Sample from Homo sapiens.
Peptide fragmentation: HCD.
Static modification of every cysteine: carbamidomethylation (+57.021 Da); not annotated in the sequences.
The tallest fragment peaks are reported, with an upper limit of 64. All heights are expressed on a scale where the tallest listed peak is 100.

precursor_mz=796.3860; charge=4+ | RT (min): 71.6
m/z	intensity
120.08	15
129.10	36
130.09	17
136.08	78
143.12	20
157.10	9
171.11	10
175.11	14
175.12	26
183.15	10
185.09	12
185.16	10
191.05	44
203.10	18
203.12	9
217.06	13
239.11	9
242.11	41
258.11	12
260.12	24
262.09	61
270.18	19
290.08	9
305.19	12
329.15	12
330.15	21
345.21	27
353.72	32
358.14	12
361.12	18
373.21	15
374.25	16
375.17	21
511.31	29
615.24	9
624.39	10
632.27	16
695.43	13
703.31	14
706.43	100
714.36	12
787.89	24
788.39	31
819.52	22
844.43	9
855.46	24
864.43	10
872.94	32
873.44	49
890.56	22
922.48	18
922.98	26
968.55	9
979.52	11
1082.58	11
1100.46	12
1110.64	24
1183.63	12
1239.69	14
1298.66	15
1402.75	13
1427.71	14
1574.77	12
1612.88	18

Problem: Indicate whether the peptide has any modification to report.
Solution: Yes. To report: carbamylation on the N-terminus and oxidation on M1.

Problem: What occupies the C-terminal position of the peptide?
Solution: Arginine (R)

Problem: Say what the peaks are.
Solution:
175.12 → y1 +R
374.25 → y3 +AK
511.31 → y4 +H
624.39 → y5 +I
695.43 → y6 +A
855.46 → y7 +C
968.55 → y8 +L
1082.58 → y9 +N
1183.63 → y10 +T
1298.66 → y11 +D
1427.71 → y12 +E
714.36 → y12^2+
1574.77 → y13 +F
787.89 → y13^2+
844.43 → y14^2+ +L
872.94 → y15^2+ +G
922.48 → y16^2+ +V
191.05 → b1 +(carb)-M(ox)
262.09 → b2 +A
375.17 → b3 +L
632.27 → b5 +QE
703.31 → b6 +A
864.43 → y15-NH3^2+
615.24 → b5-NH3
129.10 → internal VG-CO
143.12 → internal GL-CO
157.10 → internal VG
171.11 → internal GL
258.11 → internal QE
270.18 → internal LVG
290.08 → internal CE
329.15 → internal QEA
361.12 → internal EAC
120.08 → immonium F
136.08 → immonium Y
788.39 → y13^2+ M+1
873.44 → y15^2+ M+1
922.98 → y16^2+ M+1

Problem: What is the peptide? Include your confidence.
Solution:
#1 (carb)-M(ox)ALQEACEAYLVGLFEDTNLCAIHAKR | almost certain, 99%

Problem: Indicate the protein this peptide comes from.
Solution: Histone H3.1 (H3C1, P68431), residues 91 to 117.